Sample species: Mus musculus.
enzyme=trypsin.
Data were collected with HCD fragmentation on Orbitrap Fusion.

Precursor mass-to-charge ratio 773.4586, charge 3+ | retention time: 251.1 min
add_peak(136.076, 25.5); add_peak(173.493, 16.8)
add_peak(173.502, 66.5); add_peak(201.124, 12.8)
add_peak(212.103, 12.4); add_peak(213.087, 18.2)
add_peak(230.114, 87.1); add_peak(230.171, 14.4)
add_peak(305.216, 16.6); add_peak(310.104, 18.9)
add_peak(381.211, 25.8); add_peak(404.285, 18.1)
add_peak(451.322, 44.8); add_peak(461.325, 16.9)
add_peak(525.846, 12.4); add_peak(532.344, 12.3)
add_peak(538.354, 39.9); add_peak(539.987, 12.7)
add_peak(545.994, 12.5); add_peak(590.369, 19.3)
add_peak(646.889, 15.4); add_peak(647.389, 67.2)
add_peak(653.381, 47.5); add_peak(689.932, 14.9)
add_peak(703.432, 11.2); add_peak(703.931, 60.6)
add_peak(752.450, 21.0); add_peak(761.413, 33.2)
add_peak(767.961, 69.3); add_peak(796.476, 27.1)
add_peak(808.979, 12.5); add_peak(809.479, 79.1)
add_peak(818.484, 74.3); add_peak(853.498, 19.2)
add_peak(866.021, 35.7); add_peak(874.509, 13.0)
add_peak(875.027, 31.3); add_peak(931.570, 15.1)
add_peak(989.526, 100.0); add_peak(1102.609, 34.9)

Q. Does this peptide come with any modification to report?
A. Yes, this peptide carries a TMTpro tag on the N-terminus and a TMTpro tag on K3.

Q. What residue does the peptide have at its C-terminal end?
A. That is asparagine (N).

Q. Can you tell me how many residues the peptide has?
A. 15 amino acid residues.

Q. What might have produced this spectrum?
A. [TMTpro]-ALK[TMTpro]EENIQTLLINPN - 99%

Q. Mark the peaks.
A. y2 (230.114); b9-H2O++ (809.479); b9++ (818.484); b8++ (767.961); b6++ (647.389); b7++ (703.931); b10-H2O++ (866.021); b10++ (875.027); b5++ (590.369); y2-NH3 (213.087); b3++ (461.325); intact tag (305.216); b11++ (931.570); b4++ (525.846); y2-H2O (212.103)

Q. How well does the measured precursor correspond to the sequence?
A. Taking 773.4574 as the calculated m/z, the error equals +1.6 ppm.

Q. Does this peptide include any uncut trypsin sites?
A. 1 in total, after K3.